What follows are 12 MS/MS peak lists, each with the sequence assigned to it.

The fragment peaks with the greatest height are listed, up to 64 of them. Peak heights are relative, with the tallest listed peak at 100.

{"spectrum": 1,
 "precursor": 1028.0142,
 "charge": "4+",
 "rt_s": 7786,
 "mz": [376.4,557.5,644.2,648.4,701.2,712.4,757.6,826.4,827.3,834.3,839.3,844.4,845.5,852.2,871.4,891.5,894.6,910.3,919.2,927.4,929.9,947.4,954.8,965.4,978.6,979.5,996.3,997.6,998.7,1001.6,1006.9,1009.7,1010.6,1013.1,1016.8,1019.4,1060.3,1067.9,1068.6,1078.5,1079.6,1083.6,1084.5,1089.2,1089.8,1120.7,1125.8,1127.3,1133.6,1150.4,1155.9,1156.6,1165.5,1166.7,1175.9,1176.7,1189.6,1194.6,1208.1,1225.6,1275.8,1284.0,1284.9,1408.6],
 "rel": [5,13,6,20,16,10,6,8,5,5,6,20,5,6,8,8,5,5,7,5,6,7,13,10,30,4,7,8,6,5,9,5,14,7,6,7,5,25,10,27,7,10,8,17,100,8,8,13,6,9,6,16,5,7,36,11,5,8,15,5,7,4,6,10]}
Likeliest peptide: IC[+57.0215]DVGVSLPLDENM[+15.9949]TVTDPEAC[+57.0215]YIGTEPWK[+229.1629]PK[+229.1629]
Estimated confidence: secure, 99%
Assignments: y16++ (1175.9), y14++ (1067.9), b8 (844.4), y8++ (701.2), y28+++ or b22-H2O++ (1208.1), y12++ (954.8), y25+++ (1127.3), y5++ (557.5), b8-H2O (826.4), b16-H2O++ (871.4), y18++ (1275.8), y11++ (919.2), y9++ (757.6), b6 (644.2), y4 (1016.8), b8 M+1 (845.5), y1 (376.4), b8-H2O M+1 (827.3)

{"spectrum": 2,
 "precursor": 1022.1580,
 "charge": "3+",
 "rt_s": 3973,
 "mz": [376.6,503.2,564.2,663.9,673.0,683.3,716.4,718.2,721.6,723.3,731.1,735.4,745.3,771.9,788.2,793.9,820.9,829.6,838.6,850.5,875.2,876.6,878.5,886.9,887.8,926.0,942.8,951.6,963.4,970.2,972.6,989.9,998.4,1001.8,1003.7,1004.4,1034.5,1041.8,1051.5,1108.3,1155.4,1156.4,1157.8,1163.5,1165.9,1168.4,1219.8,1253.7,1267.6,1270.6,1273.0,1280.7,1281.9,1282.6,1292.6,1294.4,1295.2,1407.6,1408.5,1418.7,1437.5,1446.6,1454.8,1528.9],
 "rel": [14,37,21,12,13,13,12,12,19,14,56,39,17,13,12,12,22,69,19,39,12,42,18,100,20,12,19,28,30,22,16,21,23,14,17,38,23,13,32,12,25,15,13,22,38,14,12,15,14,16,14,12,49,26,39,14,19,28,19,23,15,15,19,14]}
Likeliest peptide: [+229.1629]-ASN[+0.9840]GNARPETVTNDDEEALDEETK[+229.1629]
Estimated confidence: probable, 85%
Not ruled out: [+229.1629]-ASNGN[+0.9840]ARPETVTNDDEEALDEETK[+229.1629] (outside chance, 5%)
Positional isomers that this scan does not fully resolve.
Assignments, assuming the first: b15++ (886.9), b14++ (829.6), y21++ (1281.9), y5 (850.5), y9 (1292.6), y4 (735.4), b20++ (1165.9), b3 (503.2), b18++ (1051.5), y6 (963.4), y10 (1407.6), b16++ (951.6), y7 (1034.5), b8 (998.4), y8 (1163.5), b9++ (564.2), y10 M+1 (1408.5), b6 (745.3), b22++ (1294.4), b13++ (771.9)

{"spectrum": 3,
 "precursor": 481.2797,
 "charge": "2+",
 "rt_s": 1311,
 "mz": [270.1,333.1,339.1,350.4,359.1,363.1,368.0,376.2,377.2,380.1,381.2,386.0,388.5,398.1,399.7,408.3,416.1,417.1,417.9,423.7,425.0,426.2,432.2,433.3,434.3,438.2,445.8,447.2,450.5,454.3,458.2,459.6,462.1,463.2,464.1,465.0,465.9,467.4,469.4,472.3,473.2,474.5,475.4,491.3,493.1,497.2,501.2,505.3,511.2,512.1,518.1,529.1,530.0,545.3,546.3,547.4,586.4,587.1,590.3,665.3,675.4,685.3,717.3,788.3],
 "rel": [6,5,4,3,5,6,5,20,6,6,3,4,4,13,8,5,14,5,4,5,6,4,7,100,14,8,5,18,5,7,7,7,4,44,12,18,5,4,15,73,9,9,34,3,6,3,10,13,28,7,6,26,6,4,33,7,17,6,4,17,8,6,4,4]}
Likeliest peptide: AGGTEIGK[+229.1629]
Estimated confidence: secure, 99%
Assignments: y2 (433.3), parent-H2O++ (472.3), y3 (546.3), b6-H2O (511.2), b6 (529.1), y1 (376.2), b5 (416.1), y2 M+1 (434.3), b5-H2O (398.1), a6 (501.2), y4 (675.4), y3 M+1 (547.4), b6-H2O M+1 (512.1), b6 M+1 (530.0), y1 M+1 (377.2), b5 M+1 (417.1)

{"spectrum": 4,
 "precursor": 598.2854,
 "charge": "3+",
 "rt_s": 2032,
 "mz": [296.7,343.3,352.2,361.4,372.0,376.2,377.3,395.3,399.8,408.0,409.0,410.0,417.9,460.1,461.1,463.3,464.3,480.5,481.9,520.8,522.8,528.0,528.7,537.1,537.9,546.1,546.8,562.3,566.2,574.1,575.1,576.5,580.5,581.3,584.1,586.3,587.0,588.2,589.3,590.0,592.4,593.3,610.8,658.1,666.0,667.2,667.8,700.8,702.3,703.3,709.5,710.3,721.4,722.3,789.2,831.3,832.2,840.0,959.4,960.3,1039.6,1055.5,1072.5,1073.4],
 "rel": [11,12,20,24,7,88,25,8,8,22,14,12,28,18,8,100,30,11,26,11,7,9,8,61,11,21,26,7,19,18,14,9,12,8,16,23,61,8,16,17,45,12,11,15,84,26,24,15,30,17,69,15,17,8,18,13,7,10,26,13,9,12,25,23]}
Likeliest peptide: SENENQEQIEESK[+229.1629]
Estimated confidence: secure, 99%
Assignments: y2 (463.3), y1 (376.2), b11++ (666.0), b12++ (709.5), b9++ (537.1), y3 (592.4), y2 M+1 (464.3), b6 (702.3), y5++ (417.9), y6++ (481.9), b8 (959.4), b9 (1072.5), y1 M+1 (377.3), y4++ (361.4), y9++ (667.8), b4 (460.1), y11++ (789.2), y4 (721.4), b6 M+1 (703.3), b8 M+1 (960.3), b7 (831.3), y3 M+1 (593.3), y3++ (296.7), y4 M+1 (722.3), b7 M+1 (832.2)

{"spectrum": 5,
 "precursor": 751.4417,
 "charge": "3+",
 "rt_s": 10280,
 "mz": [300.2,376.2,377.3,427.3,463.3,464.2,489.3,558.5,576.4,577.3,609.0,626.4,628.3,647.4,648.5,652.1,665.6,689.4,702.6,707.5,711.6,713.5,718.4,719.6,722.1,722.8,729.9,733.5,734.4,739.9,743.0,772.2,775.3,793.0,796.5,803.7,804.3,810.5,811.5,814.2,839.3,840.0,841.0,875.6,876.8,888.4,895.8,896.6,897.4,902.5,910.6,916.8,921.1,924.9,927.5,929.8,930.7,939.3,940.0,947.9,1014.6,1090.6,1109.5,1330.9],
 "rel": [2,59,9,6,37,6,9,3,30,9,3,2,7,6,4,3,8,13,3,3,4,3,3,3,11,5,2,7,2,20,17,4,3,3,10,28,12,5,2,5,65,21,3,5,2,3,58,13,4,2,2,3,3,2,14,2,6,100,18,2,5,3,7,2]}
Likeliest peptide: TGVTGPYVLGTGLILYALSK[+229.1629]
Estimated confidence: probable, 90%
Assignments: b19++ (939.3), b17++ (839.3), y1 (376.2), b18++ (895.8), y2 (463.3), y3 (576.4), b16++ (803.7), y12++ (739.9), b10-H2O (927.5), b15++ (722.1), y1 M+1 (377.3), y3 M+1 (577.3), y4 (647.4), y5 (810.5), b8 (775.3), b13++ (609.0), b9 (888.4), y5 M+1 (811.5)

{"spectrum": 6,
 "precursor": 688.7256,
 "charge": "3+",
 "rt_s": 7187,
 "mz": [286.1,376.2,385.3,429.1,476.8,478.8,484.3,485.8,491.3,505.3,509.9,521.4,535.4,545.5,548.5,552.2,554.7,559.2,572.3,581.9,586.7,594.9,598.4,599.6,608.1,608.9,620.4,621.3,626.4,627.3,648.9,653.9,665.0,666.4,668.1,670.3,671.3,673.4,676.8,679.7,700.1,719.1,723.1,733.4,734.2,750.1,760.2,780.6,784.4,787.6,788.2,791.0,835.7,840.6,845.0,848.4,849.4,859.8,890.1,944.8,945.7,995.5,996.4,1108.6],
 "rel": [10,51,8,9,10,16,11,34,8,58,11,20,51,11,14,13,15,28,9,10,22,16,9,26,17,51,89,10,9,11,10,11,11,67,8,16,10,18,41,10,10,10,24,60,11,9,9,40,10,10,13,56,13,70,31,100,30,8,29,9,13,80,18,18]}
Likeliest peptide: VGEVVDK[+229.1629]LFDLDEK[+229.1629]
Estimated confidence: secure, 99%
Assignments: y5 (848.4), y3 (620.4), y6 (995.5), y10++ (840.6), b10++ (666.4), y4 (733.4), y2 (505.3), y9++ (791.0), b9++ (608.9), y1 (376.2), b8++ (535.4), b12++ (780.6), b13++ (845.0), y5 M+1 (849.4), y11++ (890.1), b11++ (723.1), y6 M+1 (996.4), y7 (1108.6), b7++ (478.8), b5 (484.3), b3 (286.1), y3 M+1 (621.3)

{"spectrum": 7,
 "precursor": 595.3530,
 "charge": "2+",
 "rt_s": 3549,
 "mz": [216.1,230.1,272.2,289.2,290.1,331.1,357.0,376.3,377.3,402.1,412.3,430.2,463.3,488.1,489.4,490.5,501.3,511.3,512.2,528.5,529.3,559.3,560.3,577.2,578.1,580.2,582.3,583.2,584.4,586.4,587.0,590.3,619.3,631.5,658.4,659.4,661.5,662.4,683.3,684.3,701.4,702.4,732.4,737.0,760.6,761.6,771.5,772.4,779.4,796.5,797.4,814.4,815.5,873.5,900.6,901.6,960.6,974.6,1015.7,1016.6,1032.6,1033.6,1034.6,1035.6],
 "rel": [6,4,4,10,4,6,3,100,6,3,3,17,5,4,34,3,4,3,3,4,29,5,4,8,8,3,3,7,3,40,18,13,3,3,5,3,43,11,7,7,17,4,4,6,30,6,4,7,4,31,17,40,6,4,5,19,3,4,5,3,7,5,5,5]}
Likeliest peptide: NTDVVATLK[+229.1629]
Estimated confidence: secure, 99%
Assignments: y1 (376.3), y4 (661.5), parent-H2O++ (586.4), b8 (814.4), y2 (489.4), b8-H2O (796.5), y5 (760.6), b5 (529.3), b7 (701.4), b4 (430.2), y3 (590.3), y4 M+1 (662.4), b6-NH3 (583.2), b7-H2O (683.3), b3 (331.1), y1 M+1 (377.3), b8 M+1 (815.5), b2 (216.1), y5 M+1 (761.6), a5 (501.3), y7 (974.6), b7 M+1 (702.4), b6-NH3 M+1 (584.4), b6-H2O (582.3), b4-H2O (412.3), y2 M+1 (490.5), b5-NH3 (512.2), b5-H2O (511.3)

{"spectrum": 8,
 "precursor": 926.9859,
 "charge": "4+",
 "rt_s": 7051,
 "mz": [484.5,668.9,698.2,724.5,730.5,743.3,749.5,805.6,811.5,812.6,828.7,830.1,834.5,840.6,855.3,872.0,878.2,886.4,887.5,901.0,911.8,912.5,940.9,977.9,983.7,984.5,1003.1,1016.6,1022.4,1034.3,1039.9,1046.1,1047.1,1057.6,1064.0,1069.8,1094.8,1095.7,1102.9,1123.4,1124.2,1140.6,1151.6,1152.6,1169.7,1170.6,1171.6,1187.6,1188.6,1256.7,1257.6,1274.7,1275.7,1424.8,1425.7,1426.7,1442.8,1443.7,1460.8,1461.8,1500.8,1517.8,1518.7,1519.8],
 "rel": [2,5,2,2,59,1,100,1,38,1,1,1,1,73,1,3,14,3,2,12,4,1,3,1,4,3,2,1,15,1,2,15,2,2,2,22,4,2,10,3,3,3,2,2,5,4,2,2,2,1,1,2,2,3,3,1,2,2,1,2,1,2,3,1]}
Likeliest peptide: SSIIVAADESTISWGPSPTFGELGYGDHK[+229.1629]PK[+229.1629]
Estimated confidence: probable, 90%
Assignments: y17+++ (749.5), y19+++ (840.6), y16+++ (730.5), y18+++ (811.5), y15++ (1046.1), y20+++ (878.2), b12-H2O (1169.7), y23+++ (983.7), b12-H2O M+1 (1170.6), y16++ (1094.8), y17++ (1123.4), b9 (886.4), b15 (1517.8), b12 (1187.6), y4++ (484.5), b12 M+1 (1188.6), b9 M+1 (887.5)

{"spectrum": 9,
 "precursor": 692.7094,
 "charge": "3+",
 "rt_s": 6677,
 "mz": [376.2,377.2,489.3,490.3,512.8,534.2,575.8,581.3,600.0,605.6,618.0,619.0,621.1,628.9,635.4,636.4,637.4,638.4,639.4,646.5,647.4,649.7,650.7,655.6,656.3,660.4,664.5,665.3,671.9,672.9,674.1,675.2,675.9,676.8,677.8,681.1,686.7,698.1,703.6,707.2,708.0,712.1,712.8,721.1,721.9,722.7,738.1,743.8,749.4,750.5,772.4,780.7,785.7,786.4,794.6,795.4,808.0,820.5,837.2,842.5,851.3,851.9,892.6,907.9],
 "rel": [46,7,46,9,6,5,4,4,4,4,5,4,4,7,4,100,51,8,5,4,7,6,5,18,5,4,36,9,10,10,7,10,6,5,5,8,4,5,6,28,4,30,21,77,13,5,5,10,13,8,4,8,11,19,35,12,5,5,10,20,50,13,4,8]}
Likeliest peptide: FDLSQNHPLGM[+15.9949]AIFLK[+229.1629]
Estimated confidence: secure, 99%
Assignments: y3 (636.4), b13++ (721.1), y3 M+1 (637.4), y13++ or b15++ (851.3), y2 (489.3), y1 or b3 (376.2), b12++ (664.5), b14++ (794.6), y4 (749.4), y11++ (743.8), y2 M+1 (490.3), y9++ (618.0), y5 (820.5)

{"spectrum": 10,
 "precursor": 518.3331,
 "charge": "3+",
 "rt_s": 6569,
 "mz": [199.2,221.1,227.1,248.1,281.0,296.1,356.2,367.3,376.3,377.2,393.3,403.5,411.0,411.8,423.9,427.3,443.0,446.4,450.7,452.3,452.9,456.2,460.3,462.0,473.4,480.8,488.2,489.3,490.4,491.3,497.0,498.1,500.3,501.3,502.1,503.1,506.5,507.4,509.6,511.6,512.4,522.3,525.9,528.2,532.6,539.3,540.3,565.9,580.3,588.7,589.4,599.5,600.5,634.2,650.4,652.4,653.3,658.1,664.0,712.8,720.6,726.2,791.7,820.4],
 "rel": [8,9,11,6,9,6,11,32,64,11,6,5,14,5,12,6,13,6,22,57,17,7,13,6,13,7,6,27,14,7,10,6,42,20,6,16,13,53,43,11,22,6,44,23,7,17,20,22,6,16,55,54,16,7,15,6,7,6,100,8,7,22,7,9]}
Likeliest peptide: ILEFFGLK[+229.1629]K[+229.1629]
Estimated confidence: secure, 99%
Assignments: y7++ (664.0), y1 (376.3), y4++ (452.3), b8++ (589.4), y6++ (599.5), y5++ (525.9), y2++ (367.3), parent-H2O+++ (512.4), b4 (503.1), b5 (650.4), b7++ (411.0), y3++ (423.9), b3 (356.2), b2 (227.1), y1 M+1 (377.2), b7 (820.4), a2 (199.2), y8++ (720.6)

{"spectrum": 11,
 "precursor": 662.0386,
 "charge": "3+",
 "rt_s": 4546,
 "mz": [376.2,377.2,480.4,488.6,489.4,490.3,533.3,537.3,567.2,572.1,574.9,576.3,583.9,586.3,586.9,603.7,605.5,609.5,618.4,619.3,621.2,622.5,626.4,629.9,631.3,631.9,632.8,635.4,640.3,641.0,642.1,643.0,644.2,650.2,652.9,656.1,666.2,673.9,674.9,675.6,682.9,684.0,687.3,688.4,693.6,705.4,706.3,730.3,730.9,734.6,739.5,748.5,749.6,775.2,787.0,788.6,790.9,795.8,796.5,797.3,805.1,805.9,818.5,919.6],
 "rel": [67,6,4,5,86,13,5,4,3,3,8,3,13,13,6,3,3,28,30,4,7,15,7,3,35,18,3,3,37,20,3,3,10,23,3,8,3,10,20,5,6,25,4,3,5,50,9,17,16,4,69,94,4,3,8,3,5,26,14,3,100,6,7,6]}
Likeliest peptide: QK[+229.1629]DYETATLSEIK[+229.1629]
Estimated confidence: secure, 98%
Assignments: b12++ (805.1), b11++ (748.5), y2 (489.4), b11-H2O++ (739.5), y1 (376.2), y4 (705.4), b9++ (640.3), b9-H2O++ (631.3), y3 (618.4), b10++ (684.0), b10-H2O++ (674.9), b8++ (583.9), y2 M+1 (490.3), y4 M+1 (706.3), y5 (818.5), y6 (919.6), y1 M+1 (377.2), y3 M+1 (619.3)

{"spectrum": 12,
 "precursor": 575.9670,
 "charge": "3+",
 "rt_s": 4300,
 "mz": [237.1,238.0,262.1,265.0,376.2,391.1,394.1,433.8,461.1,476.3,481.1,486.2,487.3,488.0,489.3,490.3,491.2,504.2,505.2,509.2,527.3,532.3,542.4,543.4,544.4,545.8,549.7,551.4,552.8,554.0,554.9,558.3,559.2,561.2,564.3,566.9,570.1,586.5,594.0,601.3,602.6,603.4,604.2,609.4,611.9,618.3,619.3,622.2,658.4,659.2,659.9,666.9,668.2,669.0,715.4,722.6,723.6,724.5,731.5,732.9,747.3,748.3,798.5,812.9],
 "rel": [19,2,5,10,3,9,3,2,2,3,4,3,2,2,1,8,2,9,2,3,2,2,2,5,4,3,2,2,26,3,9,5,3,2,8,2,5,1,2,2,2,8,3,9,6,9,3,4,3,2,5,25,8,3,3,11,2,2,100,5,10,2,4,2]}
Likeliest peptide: TYEDIK[+229.1629]ENLESR
Estimated confidence: secure, 99%
Assignments: y10++ (731.5), y7++ (552.8), y9++ (666.9), a2 (237.1), y6 (747.3), b2 (265.0), y4 (504.2), y8++ (609.4), b7++ (554.9), y3 (391.1), y5 (618.3), b9++ (668.2), b6++ (490.3), b8++ (611.9), b10++ (732.9), y2 (262.1), b5 (622.2), y5 M+1 (619.3), b4 (509.2), b3 (394.1), y4-H2O (486.2), y11++ (812.9), y6 M+1 (748.3), y4 M+1 (505.2)

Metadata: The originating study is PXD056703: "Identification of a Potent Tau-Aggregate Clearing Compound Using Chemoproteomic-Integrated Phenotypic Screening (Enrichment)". Origin (species): Homo sapiens. Sample conditions: strain: SH-SY5Y; material: cell lysate; extract: streptavidin enrichment of probe-labelled proteins. Protease used: trypsin. Tandem mass spectra were obtained on Orbitrap Fusion Lumos by means of CID fragmentation. The fragment scans are low resolution (about ±0.5 m/z).